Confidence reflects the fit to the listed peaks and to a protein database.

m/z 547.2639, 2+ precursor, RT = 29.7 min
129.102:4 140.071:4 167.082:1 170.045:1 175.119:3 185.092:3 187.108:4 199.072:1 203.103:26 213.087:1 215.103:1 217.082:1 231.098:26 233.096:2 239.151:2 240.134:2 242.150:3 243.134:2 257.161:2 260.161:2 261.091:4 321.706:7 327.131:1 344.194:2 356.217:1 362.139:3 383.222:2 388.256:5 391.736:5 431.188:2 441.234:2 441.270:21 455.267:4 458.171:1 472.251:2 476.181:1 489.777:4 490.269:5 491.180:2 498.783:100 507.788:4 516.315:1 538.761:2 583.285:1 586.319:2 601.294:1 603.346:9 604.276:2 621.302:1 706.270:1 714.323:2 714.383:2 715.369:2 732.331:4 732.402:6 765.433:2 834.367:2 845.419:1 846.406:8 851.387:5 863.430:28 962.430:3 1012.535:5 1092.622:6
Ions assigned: 203.103: a2, 213.087: b2-18, 231.098: b2, 242.150: y2-18, 243.134: y2-17, 260.161: y2, 344.194: SQK internal, 362.139: b3, 388.256: y3, 472.251: SQKQ internal, 476.181: MESQ internal, 491.180: b4, 516.315: y4, 586.319: y5-17, 603.346: y5, 706.270: b6, 714.383: y6-18, 715.369: y6-17, 834.367: b7, 845.419: y7-18, 846.406: y7-17, 863.430: y7, 962.430: b8
Peptide: TEMESQKQL
Posterior probability: 0.99
Alternative assignments: none close
Monoisotopic mass: 1092.5121 Da
Precursor mass error: +1.0 ppm
Cleavages seen: 7 of 8
Taxon: Homo sapiens
Observed mass: 1092.513 Da
Stretches of unproven order: T1-E2

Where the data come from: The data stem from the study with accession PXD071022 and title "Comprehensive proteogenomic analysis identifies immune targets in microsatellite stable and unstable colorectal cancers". Species sampled: Homo sapiens. Sample details: material: primary tumor tissue (colon); clinical group: colorectal adenocarcinoma; extract: HLA class I peptides (W6/32 immunoprecipitation). The peptides were not produced by a protease digestion step. Data acquired on Orbitrap Ascend.